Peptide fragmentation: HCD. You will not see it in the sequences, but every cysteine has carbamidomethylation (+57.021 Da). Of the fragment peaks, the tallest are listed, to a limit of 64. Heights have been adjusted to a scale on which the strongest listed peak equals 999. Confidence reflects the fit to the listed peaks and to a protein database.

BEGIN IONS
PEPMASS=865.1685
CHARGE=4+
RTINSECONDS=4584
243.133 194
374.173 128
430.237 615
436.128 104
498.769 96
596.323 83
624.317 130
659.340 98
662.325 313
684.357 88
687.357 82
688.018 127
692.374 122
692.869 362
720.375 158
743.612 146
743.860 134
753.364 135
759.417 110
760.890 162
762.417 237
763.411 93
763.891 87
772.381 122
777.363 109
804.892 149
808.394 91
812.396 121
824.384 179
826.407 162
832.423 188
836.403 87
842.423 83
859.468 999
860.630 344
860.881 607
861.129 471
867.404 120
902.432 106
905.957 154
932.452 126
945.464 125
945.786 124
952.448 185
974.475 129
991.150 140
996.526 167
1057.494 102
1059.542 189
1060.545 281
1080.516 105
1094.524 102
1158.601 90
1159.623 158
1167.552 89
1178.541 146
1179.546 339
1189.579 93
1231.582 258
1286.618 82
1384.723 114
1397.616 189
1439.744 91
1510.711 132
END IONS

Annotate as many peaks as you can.
762.417 is y6, 859.468 is y7, 430.237 is y7(2+), 996.526 is y8, 498.769 is y8(2+), 1439.744 is y12, 720.375 is y12(2+), 763.891 is y13(2+), 832.423 is y14(2+), 905.957 is y15(2+), 974.475 is y16(2+), 1189.579 is y20(2+), 902.432 is y23(3+), 945.464 is y24(3+), 991.150 is y25(3+), 243.133 is b2, 374.173 is b3, 624.317 is b5, 753.364 is b6, 824.384 is b7, 952.448 is b8, 1080.516 is b9, 1397.616 is b12, 1510.711 is b13, 1167.552 is b20(2+), 1231.582 is b21(2+), 1057.494 is b27(3+), 596.323 is a5

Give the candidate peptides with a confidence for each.
LEMIHEAQQAMDIHFHSPAFQHPPTEFIR
Posterior probability: 0.99

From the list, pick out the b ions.
b2, b3, b5, b6, b7, b8, b9, b12, b13, b20, b21 and b27.

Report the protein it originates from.
Clusterin (CLU, P10909), residues 248 to 276.

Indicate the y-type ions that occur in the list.
y6, y7, y8, y12, y13, y14, y15, y16, y20, y23, y24 and y25.